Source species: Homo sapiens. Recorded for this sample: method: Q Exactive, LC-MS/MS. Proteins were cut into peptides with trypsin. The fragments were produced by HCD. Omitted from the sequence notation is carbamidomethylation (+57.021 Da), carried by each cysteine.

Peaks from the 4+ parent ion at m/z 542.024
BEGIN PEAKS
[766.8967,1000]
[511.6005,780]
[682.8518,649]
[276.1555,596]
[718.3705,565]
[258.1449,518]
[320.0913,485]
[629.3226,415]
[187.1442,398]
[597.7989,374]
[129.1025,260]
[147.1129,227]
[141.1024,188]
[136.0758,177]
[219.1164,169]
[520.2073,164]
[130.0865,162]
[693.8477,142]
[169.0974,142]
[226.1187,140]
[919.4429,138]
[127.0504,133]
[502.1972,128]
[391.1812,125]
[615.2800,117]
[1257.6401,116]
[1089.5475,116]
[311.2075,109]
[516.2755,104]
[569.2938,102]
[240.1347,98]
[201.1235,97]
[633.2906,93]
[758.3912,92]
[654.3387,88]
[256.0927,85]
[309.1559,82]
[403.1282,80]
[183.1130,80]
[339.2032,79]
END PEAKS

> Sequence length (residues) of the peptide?
19 amino acid residues.

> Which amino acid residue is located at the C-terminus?
Lysine [K].

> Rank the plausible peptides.
1. GDM[Oxidation]VTLPAGIYHRFTVDEK, probability 0.99

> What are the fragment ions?
* 766.90 = y13^2
* 511.60 = y13^3
* 682.85 = y11^2
* 276.16 = y2
* 718.37 = y12^2
* 258.14 = y2-18
* 320.09 = b3
* 597.80 = y9^2
* 129.10 = y1-18
* 147.11 = y1
* 141.10 = internal-PA-28
* 136.08 = immonium Y
* 520.21 = b5
* 130.09 = y1-17
* 169.10 = internal-PA
* 226.12 = internal-PAG
* 502.20 = b5-18
* 391.18 = y3
* 615.28 = b6-18
* 569.29 = b6-64
* 201.12 = internal-VT
* 633.29 = b6
* 654.34 = y10^2
* 256.09 = b3-64
* 183.11 = internal-VT-18
* 339.20 = internal-LPAG

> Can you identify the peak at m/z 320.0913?
Ion: b3. m/z: 320.0913. Corresponds to the first 3 residues (GDM), charge 1+.